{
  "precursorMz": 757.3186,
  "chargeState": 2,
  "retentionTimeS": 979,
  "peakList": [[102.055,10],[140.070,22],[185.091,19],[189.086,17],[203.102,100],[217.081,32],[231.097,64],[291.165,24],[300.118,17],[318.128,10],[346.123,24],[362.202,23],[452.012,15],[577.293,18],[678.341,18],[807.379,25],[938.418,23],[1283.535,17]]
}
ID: TESEEMETSQAGSK
Conf.: confident
Modifications: none; Chemical formula: C58H96N16O29S; Calculated monoisotopic mass: 1512.6250 Da; Share of listed intensity explained: 88%; Backbone bonds with an ion: 8 of 13
Peak labels:
203.102	a2
231.097	b2
217.081	int ES
807.379	y8
291.165	y3
346.123	int ESE
938.418	y9
362.202	y4
678.341	y7
577.293	y6
1283.535	y12
300.118	b3-H2O
189.086	int TS
102.055	imm(E)
318.128	b3

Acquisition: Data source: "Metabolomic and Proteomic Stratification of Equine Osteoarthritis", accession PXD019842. The sample is from Equus caballus. Conditions of this sample: material: synovial fluid; extract: ProteoMiner depleted. Protease for the digest: trypsin. Instrument = Q Exactive.